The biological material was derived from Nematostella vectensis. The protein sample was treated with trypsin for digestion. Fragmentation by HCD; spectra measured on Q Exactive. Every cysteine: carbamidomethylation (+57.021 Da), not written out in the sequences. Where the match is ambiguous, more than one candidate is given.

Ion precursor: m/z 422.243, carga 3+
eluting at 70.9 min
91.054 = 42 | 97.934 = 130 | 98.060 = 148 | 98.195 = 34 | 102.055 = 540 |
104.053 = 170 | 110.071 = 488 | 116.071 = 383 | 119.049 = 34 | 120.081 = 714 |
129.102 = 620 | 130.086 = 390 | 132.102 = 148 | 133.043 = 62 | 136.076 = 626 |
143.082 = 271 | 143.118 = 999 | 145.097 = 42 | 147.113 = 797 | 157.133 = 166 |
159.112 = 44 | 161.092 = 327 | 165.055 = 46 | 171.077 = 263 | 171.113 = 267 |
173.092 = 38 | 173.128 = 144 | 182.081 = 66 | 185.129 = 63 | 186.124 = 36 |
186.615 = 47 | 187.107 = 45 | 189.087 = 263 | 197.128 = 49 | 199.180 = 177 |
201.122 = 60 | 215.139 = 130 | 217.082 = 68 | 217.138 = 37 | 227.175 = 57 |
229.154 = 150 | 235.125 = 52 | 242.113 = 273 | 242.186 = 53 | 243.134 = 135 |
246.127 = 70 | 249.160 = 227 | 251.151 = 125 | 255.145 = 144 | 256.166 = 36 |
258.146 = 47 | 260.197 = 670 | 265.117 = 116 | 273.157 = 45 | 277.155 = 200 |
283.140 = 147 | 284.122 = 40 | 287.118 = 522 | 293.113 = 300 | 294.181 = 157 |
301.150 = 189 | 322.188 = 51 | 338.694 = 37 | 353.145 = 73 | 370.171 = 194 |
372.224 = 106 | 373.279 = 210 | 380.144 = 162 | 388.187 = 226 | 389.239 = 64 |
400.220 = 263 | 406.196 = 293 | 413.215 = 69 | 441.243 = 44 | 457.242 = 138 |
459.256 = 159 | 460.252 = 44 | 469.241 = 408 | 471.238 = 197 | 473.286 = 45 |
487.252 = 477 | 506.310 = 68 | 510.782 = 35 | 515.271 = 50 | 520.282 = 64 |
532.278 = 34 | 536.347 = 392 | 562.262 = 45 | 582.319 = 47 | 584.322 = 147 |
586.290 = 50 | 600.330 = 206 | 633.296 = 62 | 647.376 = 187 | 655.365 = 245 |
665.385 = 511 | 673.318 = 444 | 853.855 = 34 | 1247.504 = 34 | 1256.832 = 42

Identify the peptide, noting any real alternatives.
#1 KGDVSIEYIIK	0.99

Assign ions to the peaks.
Imm-E: 102.055
y1-H2O: 129.102
y1-NH3: 130.086
Imm-Y: 136.076
y1: 147.113
b2: 186.124
b5-H2O++: 235.125
y2-H2O: 242.186
y2: 260.197
a3: 273.157
b3-H2O: 283.140
b3-NH3: 284.122
b3: 301.150
a4: 372.224
y3: 373.279
IEY-H2O internal: 388.187
b4: 400.220
IEY internal: 406.196
a5: 459.256
b5-H2O: 469.241
b5: 487.252
y4: 536.347
b6-H2O: 582.319
b6: 600.330
y5-H2O: 647.376
y5: 665.385

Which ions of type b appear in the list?
b2, b3, b4, b5 and b6.